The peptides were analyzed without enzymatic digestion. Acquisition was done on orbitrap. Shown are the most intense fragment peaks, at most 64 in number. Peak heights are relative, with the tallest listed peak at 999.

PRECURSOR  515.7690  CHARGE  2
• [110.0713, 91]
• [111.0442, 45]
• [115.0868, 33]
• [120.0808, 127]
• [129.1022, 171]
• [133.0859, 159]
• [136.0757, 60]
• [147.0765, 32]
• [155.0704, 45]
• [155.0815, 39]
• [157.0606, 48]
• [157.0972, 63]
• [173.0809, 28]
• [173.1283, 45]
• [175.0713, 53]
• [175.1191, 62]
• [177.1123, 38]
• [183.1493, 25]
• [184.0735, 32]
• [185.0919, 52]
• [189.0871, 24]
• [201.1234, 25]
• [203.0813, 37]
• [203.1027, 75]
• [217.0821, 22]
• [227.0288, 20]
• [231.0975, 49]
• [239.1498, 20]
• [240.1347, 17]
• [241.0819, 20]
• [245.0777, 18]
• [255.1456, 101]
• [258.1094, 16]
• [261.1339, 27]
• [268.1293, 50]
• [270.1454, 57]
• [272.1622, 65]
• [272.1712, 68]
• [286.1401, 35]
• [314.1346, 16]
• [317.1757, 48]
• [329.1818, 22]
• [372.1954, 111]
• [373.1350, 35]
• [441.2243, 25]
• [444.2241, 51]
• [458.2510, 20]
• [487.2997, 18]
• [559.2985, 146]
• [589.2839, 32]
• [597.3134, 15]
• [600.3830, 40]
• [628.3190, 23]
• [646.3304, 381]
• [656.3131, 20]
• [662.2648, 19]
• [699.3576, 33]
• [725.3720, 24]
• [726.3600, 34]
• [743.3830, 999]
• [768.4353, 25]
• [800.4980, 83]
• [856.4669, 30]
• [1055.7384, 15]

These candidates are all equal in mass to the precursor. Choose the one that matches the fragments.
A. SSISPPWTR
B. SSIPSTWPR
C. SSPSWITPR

SSIPSTWPR, listed as B. Matched fragment ions of the b and y series: 6 for A, 9 for B and 4 for C.

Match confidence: confident
Peak identities: a2 = 147.0765; b2-H2O = 157.0606; int(PS-CO) = 157.0972; int(SI-CO) = 173.1283; b2 = 175.0713; y1 = 175.1191; int(PS) = 185.0919; int(ST) = 189.0871; int(SI) = 201.1234; y2-NH3 = 255.1456; int(PST-H2O) = 268.1293; b3-H2O = 270.1454; y2 = 272.1712; int(PST) = 286.1401; y6 2+ = 372.1954; y3-NH3 = 441.2243; y3 = 458.2510; y4 = 559.2985; y5-H2O = 628.3190; y5 = 646.3304; y6-H2O = 725.3720; y6-NH3 = 726.3600; y6 = 743.3830; y7 = 856.4669